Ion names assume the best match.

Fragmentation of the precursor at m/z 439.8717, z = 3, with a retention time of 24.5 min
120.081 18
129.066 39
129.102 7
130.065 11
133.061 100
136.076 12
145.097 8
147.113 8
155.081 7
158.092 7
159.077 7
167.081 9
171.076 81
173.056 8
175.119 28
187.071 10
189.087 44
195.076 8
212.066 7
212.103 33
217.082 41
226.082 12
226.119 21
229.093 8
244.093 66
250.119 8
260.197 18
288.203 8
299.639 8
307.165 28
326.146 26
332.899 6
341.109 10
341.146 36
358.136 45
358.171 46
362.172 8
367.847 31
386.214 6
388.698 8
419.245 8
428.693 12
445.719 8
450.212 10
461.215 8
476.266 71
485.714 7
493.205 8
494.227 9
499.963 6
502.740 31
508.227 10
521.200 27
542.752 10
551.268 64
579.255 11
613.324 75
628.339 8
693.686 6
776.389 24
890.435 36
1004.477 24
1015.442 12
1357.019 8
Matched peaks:
175.119: y1 +R
288.203: y2 +L
419.245: y3 +M
476.266: y4 +G
613.324: y5 +H
307.165: y5 2+
776.389: y6 +Y
388.698: y6 2+
890.435: y7 +N
445.719: y7 2+
1004.477: y8 +N
502.740: y8 2+
551.268: y9 2+ +P
367.847: y9 3+
217.082: b2 +TD
158.092: y1-NH3
494.227: y8-NH3 2+
542.752: y9-NH3 2+
189.087: a2
326.146: internal PNN
136.076: imm(Y)
Possible peptides:
* TDPNNYHGMLR, almost certain, 99%
Explained intensity: 43%
From protein: Malate dehydrogenase (mdh, A0A2K8U6U5)
Protein positions: 151-161
Precursor neutral mass: 1316.593 Da
Stretches of unproven order: T1-D2

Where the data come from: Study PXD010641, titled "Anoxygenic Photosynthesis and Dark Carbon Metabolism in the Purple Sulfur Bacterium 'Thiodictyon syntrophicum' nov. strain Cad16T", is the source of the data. This sample is of Candidatus Thiodictyon syntrophicum str. Cad16 origin. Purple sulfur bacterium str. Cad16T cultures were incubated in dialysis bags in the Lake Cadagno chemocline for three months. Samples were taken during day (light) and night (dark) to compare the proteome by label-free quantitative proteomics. The sample: strain: Cad16T; genome: GCA_002813775.1; material: cells from in situ dialysis bag culture; medium: autotrophic Pfennig's medium II; setting: Lake Cadagno chemocline, in situ. Protein cleavage by trypsin. Spectra were acquired by HCD fragmentation; the instrument was Q Exactive.